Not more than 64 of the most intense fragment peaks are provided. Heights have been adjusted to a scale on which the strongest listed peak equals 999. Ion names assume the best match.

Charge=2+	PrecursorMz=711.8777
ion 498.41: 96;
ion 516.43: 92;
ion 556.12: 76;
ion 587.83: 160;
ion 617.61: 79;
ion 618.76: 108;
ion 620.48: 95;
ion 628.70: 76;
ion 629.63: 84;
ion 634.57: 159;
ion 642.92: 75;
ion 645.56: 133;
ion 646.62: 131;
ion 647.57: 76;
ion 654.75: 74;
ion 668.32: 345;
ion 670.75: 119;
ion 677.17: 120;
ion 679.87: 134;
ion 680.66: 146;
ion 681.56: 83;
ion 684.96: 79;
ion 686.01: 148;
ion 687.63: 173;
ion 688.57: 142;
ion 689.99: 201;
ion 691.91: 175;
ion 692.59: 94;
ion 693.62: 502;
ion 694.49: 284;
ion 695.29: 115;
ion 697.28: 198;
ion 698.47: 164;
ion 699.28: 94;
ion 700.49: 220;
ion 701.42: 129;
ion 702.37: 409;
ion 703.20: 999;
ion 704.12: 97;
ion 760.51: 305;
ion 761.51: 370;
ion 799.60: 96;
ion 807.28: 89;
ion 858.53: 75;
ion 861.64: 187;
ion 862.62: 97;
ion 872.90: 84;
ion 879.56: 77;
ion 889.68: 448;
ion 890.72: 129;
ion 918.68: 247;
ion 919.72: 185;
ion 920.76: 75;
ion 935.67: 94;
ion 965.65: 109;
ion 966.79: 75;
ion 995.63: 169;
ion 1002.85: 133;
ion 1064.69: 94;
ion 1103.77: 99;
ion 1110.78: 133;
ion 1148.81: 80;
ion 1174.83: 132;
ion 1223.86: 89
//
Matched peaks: y7 = 761.51, y8 +Q = 889.68, y10 +TL = 1103.77, y11 +A = 1174.83, y11^2 = 587.83, b5-H2O = 516.43, precursor-H2O^2 = 703.20, y8+i = 890.72
Proposed peptide: FTATLQDGTLVEK [near certain]
Modifications: none
Elemental formula: C63H103N15O22
Calculated mass: 1421.7402 Da
Precursor mass error: +0.4 ppm
Explained intensity: 23%
Bond coverage: 4 of 12
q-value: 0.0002
Residues whose order the peaks leave open: F1-T2, T4-L5, D7-K13

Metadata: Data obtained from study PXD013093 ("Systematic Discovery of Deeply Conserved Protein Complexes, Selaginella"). The sample analysed here came from Selaginella moellendorffii. Experimental condition: run type: fraction series; material: green tissue; extract: native protein extract, size exclusion chromatography; fraction: SEC fraction 05. Digestion was done with trypsin. The spectra were recorded on Orbitrap Fusion Lumos. Fragment masses are of low resolution, good to about 0.5 m/z.